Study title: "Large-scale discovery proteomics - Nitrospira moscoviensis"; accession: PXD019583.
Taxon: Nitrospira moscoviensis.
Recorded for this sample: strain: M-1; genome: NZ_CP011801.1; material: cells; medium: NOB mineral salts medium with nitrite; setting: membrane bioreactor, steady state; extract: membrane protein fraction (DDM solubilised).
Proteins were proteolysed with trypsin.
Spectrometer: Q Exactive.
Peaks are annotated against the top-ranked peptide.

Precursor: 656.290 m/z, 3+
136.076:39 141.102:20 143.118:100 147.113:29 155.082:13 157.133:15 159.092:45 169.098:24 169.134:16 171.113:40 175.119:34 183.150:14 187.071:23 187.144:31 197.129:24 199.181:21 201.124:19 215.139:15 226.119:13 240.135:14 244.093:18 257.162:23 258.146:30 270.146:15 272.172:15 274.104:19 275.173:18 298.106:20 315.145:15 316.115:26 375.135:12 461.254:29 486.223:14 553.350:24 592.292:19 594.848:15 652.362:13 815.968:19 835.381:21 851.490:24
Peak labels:
- y1, 147.11
- y2, 275.17
- y3, 461.25
- y4, 592.29
- y6, 835.38
- b2, 171.11
- b5, 486.22
- y2-H2O, 257.16
- y2-NH3, 258.15
- a2, 143.12
- SAD internal, 274.10
- EGE-H2O internal, 298.11
- EGE internal, 316.12
- MEN internal, 375.14
- imm W, 159.09
Ranked matches:
1) AVEGEISADMENEMWQK 90%
Modified residues: none; Formula: C82H127N21O31S2; Calculated monoisotopic mass: 1965.8448 Da; Share of listed intensity explained: 47%; Cleavages seen: 7 of 16; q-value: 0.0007; Protein's organism: Nitrospira moscoviensis